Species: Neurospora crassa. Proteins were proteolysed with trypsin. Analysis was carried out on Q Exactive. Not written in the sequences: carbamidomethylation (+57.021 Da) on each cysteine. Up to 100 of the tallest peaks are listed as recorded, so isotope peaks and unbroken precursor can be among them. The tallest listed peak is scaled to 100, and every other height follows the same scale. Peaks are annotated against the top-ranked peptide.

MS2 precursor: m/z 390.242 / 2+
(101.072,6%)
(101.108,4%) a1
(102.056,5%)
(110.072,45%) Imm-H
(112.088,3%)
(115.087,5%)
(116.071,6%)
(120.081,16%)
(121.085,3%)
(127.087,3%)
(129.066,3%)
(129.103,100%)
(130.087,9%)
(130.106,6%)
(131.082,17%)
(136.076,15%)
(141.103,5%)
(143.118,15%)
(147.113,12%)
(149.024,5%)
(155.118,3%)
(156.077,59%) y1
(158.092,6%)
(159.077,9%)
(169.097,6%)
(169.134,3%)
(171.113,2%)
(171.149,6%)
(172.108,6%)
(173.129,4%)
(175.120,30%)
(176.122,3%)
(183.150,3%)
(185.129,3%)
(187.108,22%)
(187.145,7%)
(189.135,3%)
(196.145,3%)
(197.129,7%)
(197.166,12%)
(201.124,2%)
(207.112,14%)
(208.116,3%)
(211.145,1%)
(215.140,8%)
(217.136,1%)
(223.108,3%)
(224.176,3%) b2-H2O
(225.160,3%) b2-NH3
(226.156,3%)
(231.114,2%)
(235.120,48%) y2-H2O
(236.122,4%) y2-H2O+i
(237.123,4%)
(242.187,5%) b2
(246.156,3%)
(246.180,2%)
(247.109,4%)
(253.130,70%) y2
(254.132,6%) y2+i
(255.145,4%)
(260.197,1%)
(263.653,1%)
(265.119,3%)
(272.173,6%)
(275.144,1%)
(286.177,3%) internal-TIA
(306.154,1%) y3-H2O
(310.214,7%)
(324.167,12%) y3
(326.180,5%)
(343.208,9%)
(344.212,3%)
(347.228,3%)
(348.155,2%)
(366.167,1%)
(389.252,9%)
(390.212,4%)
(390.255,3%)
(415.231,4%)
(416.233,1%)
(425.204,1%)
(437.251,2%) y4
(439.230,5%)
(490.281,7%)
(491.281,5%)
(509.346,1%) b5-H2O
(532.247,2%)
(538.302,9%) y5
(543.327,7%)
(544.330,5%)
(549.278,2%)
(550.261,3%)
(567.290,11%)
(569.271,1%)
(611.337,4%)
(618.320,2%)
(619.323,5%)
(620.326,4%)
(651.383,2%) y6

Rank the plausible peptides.
KLTIAPH (0.99)

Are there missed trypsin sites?
1, on the C-terminal side of K1.

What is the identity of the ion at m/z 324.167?
Ion: y3. m/z: 324.167. Corresponds to the last 3 residues (APH), charge 1+.

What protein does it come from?
FK506-binding protein 1A (fkr-2, P20080), residues 80 to 86.